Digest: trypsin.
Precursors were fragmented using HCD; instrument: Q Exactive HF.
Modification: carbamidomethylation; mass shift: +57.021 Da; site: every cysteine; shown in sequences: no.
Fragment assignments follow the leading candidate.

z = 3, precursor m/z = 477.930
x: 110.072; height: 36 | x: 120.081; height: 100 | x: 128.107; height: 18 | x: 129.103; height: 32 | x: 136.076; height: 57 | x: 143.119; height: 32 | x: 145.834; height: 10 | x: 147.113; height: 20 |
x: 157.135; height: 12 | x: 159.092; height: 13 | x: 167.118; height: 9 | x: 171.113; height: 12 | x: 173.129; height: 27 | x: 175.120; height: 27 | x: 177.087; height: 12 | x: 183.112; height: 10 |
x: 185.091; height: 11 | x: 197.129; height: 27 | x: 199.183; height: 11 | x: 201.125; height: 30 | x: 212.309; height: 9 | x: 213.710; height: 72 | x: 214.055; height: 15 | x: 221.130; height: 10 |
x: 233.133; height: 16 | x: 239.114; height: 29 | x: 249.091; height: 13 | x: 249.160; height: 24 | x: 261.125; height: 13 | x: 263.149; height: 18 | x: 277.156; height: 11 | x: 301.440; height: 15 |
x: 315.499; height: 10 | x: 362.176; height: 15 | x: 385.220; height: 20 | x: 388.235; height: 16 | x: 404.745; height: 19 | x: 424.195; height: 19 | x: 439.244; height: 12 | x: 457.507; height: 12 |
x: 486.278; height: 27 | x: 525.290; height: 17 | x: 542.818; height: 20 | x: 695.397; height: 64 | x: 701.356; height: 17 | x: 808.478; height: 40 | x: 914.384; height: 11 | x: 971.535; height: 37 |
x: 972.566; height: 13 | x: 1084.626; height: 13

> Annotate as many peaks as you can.
y1+ 175.120
y3+ 388.235
y4+ 525.290
y4++ 263.149
y6+ 695.397
y7+ 808.478
y7++ 404.745
y8+ 971.535
y8++ 486.278
y9+ 1084.626
y9++ 542.818
b2+ 201.125
b2-H2O+ 183.112
a2+ 173.129
int. LG-CO 143.119
int. LG 171.113
int. M[+15.9949]L-CO 233.133
int. TM[+15.9949] 249.091
int. LY-CO 249.160
int. M[+15.9949]L 261.125
int. LY 277.156
int. TM[+15.9949]L 362.176
Imm-H 110.072
Imm-Y 136.076

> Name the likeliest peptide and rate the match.
VTM[+15.9949]LYLGLHNVR
Reliability: near certain